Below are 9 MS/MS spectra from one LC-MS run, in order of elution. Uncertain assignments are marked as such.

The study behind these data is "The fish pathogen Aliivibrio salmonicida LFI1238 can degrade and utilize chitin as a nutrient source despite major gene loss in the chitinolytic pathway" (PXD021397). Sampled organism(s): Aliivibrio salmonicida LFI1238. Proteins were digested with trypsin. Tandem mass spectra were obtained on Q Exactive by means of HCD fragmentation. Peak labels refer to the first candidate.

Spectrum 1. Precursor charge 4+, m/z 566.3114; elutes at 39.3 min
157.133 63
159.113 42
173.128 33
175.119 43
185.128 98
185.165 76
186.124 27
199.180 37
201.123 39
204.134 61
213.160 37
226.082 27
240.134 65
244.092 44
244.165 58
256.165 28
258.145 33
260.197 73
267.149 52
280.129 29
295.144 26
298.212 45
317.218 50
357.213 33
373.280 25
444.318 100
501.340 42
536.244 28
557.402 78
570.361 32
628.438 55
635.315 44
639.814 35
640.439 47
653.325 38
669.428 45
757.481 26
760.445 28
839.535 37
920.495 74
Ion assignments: y2 +LK = 260.197 | y3 +L = 373.280 | y4 +A = 444.318 | y5 +I = 557.402 | y6 +A = 628.438 | y7 +E = 757.481 | b2 +EK = 258.145 | b3 +V = 357.213 | b10++ = 639.814 | b2-H2O = 240.134 | int AIA = 256.165 | int IAL = 298.212
Peptide: EKVEVTK[Carbamidomethyl]DYEINEAIALLK
How sure: 50%
Also possible: EKVEVTKDYE[Carbamidomethyl]INEAIALLK (10%); EKVE[Carbamidomethyl]VTKDYEINEAIALLK (5%); EKVEVTKD[Carbamidomethyl]YEINEAIALLK (5%)
Same sequence; the site is what is uncertain.
Measured neutral mass: 2261.216 Da

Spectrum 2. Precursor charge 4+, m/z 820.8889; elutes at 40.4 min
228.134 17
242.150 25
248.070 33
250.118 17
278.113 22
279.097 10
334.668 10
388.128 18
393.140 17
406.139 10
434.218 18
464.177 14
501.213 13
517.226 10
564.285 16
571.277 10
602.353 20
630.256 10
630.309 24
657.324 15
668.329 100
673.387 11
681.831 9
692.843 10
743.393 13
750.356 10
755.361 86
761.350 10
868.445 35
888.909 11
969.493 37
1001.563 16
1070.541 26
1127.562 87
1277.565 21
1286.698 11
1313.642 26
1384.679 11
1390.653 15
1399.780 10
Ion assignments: y3 +C[Carbamidomethyl]VR = 434.218 | y4 +H = 571.277 | y5 +P = 668.329 | y5++ = 334.668 | y6 +S = 755.361 | y7 +L = 868.445 | y8 +T = 969.493 | y9 +T = 1070.541 | y10 +G = 1127.562 | y10++ = 564.285 | y11 +W = 1313.642 | y11++ = 657.324 | y12 +A = 1384.679 | y12++ = 692.843 | y13++ +D = 750.356 | y15++ +NY = 888.909 | b2 +SC[Carbamidomethyl] = 248.070 | b4 +GT = 406.139 | b7 +IEI = 761.350 | b12 = 1277.565 | b13 +I = 1390.653 | b4-H2O = 388.128 | b5-H2O = 501.213 | b6-H2O = 630.256 | int IN = 228.134 | int NY-CO = 250.118 | int NY = 278.113 | int YD = 279.097 | int NYD = 393.140 | int NYDA = 464.177
Peptide: SC[Carbamidomethyl]GTIEIKEDSGIINYDAWGTTLSPHC[Carbamidomethyl]VR via the M+1 peak
How sure: 95%
Also possible: none in contention
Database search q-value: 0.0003
Protein: Membrane protein, putative phage protein (VSAL_I1921, B6EGM6)
Protein's organism: Aliivibrio salmonicida
Measured neutral mass: 3279.526 Da (M+1 peak)

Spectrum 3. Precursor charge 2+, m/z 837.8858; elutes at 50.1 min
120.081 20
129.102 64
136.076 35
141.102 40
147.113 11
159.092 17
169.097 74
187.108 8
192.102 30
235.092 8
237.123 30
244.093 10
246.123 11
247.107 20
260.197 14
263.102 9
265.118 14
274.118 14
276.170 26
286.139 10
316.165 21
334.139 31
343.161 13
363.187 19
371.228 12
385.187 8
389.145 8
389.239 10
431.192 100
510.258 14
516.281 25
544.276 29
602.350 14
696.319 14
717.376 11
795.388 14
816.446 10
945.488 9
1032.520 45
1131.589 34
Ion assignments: y2 +TD = 235.092 | y3 +K = 363.187 | y4 +F = 510.258 | y6 +AD = 696.319 | y7 +V = 795.388 | b2 +YT = 265.118 | b2-H2O = 247.107 | b3-H2O = 334.139 | a2 = 237.123 | int VAD = 286.139 | int DQV = 343.161 | int SWD = 389.145 | imm(F) = 120.081 | imm(Y) = 136.076 | imm(W) = 159.092
Peptide: YTSWDQVVADFKTD
How sure: 90%
Also possible: none in contention
Mass error: -0.2 ppm
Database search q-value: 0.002
Protein: Exported protein (VSAL_I2192, B6EIK7)
Protein's organism: Aliivibrio salmonicida
Measured neutral mass: 1673.757 Da

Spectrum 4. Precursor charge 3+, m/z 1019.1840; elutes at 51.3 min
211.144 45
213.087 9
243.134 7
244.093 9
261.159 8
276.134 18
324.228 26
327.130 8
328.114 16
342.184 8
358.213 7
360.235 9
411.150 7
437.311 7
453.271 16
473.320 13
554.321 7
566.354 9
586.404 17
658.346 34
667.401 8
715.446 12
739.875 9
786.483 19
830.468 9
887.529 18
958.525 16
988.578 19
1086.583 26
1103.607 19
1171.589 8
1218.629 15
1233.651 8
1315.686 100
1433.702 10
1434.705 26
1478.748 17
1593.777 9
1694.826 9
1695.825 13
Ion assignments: y2 +K[Carbamidomethyl]R = 360.235 | y3 +L = 473.320 | y4 +L = 586.404 | y5 +E = 715.446 | y6 +A = 786.483 | y7 +T = 887.529 | y8 +T = 988.578 | y9 +D = 1103.607 | y10 +D = 1218.629 | y11 +P = 1315.686 | y11++ = 658.346 | y12 +Y = 1478.748 | y12++ = 739.875 | y13 +D = 1593.777 | y14 +T = 1694.826 | b2 +IP = 211.144 | b3 +L = 324.228 | b4 +L = 437.311 | b5 +E = 566.354 | b6 +T = 667.401 | b7 +Y = 830.468 | b8 +Q = 958.525 | b9 +Q = 1086.583 | b10 +F = 1233.651 | int PD = 213.087 | int LE = 243.134 | int QF = 276.134 | int PDD = 328.114 | int PLLE = 453.271 | int PLLET = 554.321 | y14 13C = 1695.825
Peptide: IPLLETYQQFQTDYPDDTTAELLK[Carbamidomethyl]R
How sure: 70%
Also possible: none in contention
Measured neutral mass: 3054.530 Da

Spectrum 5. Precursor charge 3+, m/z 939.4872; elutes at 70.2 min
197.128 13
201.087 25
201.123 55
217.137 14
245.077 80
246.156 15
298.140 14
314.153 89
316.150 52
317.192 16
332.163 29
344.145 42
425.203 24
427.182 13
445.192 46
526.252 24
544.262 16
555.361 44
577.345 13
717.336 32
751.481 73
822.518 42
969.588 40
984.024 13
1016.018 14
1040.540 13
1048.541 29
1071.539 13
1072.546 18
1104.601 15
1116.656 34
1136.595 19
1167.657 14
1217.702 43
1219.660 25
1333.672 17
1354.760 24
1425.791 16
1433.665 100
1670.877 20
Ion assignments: y2 +AR = 246.156 | y5 +PVI = 555.361 | y7 +PV = 751.481 | y8 +A = 822.518 | y9 +F = 969.588 | y10 +F = 1116.656 | y11 +T = 1217.702 | y12 +H = 1354.760 | y13 +A = 1425.791 | y18++ = 1016.018 | y20++ +LQ = 1136.595 | b2 +SI = 201.123 | b3 +D = 316.150 | b4 +E = 445.192 | b5 +V = 544.262 | y18-CH4SO++ = 984.024 | y19-NH3++ = 1071.539 | b3-H2O = 298.140 | b4-H2O = 427.182 | b5-H2O = 526.252 | int PV = 197.128 | int DE = 245.077 | int DEV = 344.145
Peptide: SIDEVLQM[Oxidation]TIEDAHTFFAPVPVIAR via the M+1 peak
How sure: 99%
Also possible: none in contention
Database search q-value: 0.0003
Protein: UvrABC system protein A (uvrA, B6EM51)
Protein's organism: Aliivibrio salmonicida
Measured neutral mass: 2815.440 Da (M+1 peak)

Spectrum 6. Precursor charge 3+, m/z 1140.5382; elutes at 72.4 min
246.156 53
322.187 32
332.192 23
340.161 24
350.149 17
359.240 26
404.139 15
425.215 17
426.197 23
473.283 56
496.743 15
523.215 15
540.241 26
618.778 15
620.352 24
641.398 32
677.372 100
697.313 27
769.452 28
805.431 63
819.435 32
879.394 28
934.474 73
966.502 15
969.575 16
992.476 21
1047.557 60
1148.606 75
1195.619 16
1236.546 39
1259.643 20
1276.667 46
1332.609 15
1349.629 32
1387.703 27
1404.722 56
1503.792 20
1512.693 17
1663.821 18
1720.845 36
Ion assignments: y2 +AR = 246.156 | y3 +I = 359.240 | y4 +N = 473.283 | y5 +F = 620.352 | y6 +G = 677.372 | y7 +Q = 805.431 | y8 +E = 934.474 | y9 +L = 1047.557 | y10 +T = 1148.606 | y11 +Q = 1276.667 | y12 +Q = 1404.722 | y13 +V = 1503.792 | y14 +C[Carbamidomethyl] = 1663.821 | y15 +G = 1720.845 | b4 = 425.215 | b5 +D = 540.241 | b8 +PNQ = 879.394 | b9 +I = 992.476 | b11 +ED = 1236.546 | b12 +I = 1349.629 | b13 +Y = 1512.693 | y11-NH3 = 1259.643 | y12-NH3 = 1387.703 | b5-NH3 = 523.215 | b12-NH3 = 1332.609 | int PNQ = 340.161 | int YW = 350.149 | int WGC[Carbamidomethyl] = 404.139 | int PNVD = 426.197 | int PNQIED = 697.313
Peptide: NPNVDPNQIEDIYWGC[Carbamidomethyl]VQQTLEQGFNIAR via the M+1 peak
How sure: 99%
Also possible: none in contention
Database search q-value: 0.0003
Protein: 3-ketoacyl-CoA thiolase (fadA, B6EGU1)
Protein's organism: Aliivibrio salmonicida
Measured neutral mass: 3418.593 Da (M+1 peak)

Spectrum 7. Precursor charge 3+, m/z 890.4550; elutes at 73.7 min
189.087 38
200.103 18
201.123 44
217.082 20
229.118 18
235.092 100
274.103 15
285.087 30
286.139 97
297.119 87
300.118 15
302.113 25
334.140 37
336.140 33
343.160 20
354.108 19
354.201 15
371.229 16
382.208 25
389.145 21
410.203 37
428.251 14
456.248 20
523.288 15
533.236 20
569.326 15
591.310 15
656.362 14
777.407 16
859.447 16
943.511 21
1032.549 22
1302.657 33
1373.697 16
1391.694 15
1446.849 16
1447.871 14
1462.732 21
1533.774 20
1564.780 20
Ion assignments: y2 +SE = 235.092 | y3 +T = 336.140 | b3 +GLD = 286.139 | b5 +IG = 456.248 | b6 +L = 569.326 | b7 +S = 656.362 | y2-H2O = 217.082 | a5 = 428.251 | int FAD = 334.140 | int IGLS = 371.229
Peptide: GLDIGLSPQDLQHTLVAQFADITSE via the M+1 peak
How sure: 90%
Also possible: none in contention
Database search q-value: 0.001
Protein: Cys-tRNA(Pro)/Cys-tRNA(Cys) deacylase (VSAL_I2187, B6EIK2)
Protein's organism: Aliivibrio salmonicida
Measured neutral mass: 2668.343 Da (M+1 peak)

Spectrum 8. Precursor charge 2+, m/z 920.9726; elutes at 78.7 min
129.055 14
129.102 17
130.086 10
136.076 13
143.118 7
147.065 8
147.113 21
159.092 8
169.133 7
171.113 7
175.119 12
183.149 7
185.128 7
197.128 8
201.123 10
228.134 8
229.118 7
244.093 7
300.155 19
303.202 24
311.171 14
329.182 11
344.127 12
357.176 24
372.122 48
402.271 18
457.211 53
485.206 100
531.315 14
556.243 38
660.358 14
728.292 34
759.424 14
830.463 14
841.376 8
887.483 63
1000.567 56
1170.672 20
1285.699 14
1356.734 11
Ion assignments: y1 +K = 147.113 | y3 +GV = 303.202 | y4 +V = 402.271 | y5 +E = 531.315 | y6 +E = 660.358 | y7 +V = 759.424 | y8 +A = 830.463 | y9 +G = 887.483 | y10 +I = 1000.567 | y12 +GI = 1170.672 | y13 +D = 1285.699 | y14 +A = 1356.734 | b3 +C[Pyro-carbamidomethyl]DL = 372.122 | b4 +I = 485.206 | b5 +A = 556.243 | b7 +DG = 728.292 | b8 +I = 841.376 | y1-H2O = 129.102 | y1-NH3 = 130.086 | a3 = 344.127 | a4 = 457.211 | int GI-CO = 143.118 | int GI = 171.113 | int IA = 185.128 | int DL-CO = 201.123 | int GAV = 228.134 | int DL = 229.118 | int ADG = 244.093 | int IAD = 300.155 | int IADG = 357.176
Peptide: C[Pyro-carbamidomethyl]DLIADGIIGAVEEVGVK
How sure: 70%
Also possible: none in contention
Measured neutral mass: 1839.931 Da

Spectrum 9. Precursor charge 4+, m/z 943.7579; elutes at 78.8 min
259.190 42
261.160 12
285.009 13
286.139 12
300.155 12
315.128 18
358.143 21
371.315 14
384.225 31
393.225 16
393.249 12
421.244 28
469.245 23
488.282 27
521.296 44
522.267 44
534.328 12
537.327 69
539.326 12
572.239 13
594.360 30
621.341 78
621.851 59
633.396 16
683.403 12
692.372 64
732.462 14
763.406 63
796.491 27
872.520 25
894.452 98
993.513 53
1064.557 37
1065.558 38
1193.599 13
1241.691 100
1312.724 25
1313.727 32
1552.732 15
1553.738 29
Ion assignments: y3 +AFR = 393.225 | y4 +E = 522.267 | y5 +V = 621.341 | y6 +A = 692.372 | y7 +A = 763.406 | y8 +M = 894.452 | y9 +V = 993.513 | y10 +A = 1064.557 | y11 +E = 1193.599 | y15 = 1552.732 | b8 = 683.403 | b9 +I = 796.491 | b7-H2O = 594.360 | int IGE = 300.155 | int NEA = 315.128 | int LAAQ = 384.225 | y10 13C = 1065.558 | y15 13C = 1553.738
Peptide: GIAVGTLAIGEAGAANAGILAAQIIGTSNEAVMAAVEAFR via the M+3 peak
How sure: 85%
Also possible: none in contention
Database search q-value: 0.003
Protein: N5-carboxyaminoimidazole ribonucleotide mutase (purE, B6EP27)
Protein's organism: Aliivibrio salmonicida
Measured neutral mass: 3771.002 Da (M+3 peak)